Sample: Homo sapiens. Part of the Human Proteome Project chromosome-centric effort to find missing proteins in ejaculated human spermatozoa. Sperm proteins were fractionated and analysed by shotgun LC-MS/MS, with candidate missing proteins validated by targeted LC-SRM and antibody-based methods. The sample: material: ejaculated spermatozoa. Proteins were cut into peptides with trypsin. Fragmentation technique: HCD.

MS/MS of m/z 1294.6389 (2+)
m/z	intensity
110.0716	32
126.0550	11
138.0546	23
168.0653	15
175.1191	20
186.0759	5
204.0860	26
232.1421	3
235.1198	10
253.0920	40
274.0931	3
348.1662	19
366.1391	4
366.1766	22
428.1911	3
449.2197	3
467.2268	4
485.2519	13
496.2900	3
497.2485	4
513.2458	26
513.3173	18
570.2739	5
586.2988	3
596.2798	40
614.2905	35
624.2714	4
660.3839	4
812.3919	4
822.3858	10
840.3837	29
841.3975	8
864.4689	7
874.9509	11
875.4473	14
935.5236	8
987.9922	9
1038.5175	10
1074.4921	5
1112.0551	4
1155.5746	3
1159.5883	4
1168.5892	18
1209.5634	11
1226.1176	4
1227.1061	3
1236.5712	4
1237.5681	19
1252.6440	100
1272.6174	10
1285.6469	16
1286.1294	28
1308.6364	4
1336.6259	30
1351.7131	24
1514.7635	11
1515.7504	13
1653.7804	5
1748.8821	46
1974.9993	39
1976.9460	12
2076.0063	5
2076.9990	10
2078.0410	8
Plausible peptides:
  HDLFTPEPHYVPGYAGFFPQLR (secure, 99%)
PTMs: none
Chemical formula: C125H170N30O31
Precursor error: -0.6 ppm
Source protein: Ciliary microtubule inner protein 2A (CIMIP2A, Q6J272)
Position in protein: 7-28
Measured neutral mass: 2587.263 Da
Fragment ions:
| m/z | ion |
|---|---|
| 110.0716 | H immonium |
| 175.1191 | y1+ |
| 235.1198 | int(PH) |
| 253.0920 | b2+ |
| 348.1662 | b3-H2O+ |
| 366.1766 | b3+ |
| 449.2197 | int(GFFP) |
| 485.2519 | a4+ |
| 496.2900 | y4-NH3+ |
| 497.2485 | int(PHYV) |
| 513.2458 | b4+ |
| 513.3173 | y4+ |
| 586.2988 | a5+ |
| 596.2798 | b5-H2O+ |
| 614.2905 | b5+ |
| 660.3839 | y5+ |
| 812.3919 | a7+ |
| 822.3858 | b7-H2O+ |
| 840.3837 | b7+ |
| 864.4689 | y7+ |
| 874.9509 | y15++ |
| 875.4473 | y15++ iso1 |
| 935.5236 | y8+ |
| 987.9922 | y17++ |
| 1038.5175 | y18++ |
| 1074.4921 | b9+ |
| 1112.0551 | y19++ |
| 1155.5746 | y10+ |
| 1159.5883 | y20-H2O++ |
| 1168.5892 | y20++ |
| 1209.5634 | a10+ |
| 1226.1176 | y21++ |
| 1237.5681 | b10+ |
| 1252.6440 | y11+ |
| 1285.6469 | precursor-H2O++ |
| 1286.1294 | precursor-NH3++ |
| 1308.6364 | a11+ |
| 1336.6259 | b11+ |
| 1351.7131 | y12+ |
| 1514.7635 | y13+ |
| 1653.7804 | b14+ |
| 1748.8821 | y15+ |
| 1974.9993 | y17+ |
| 2076.0063 | b18+ |
| 2076.9990 | b18+ iso1 |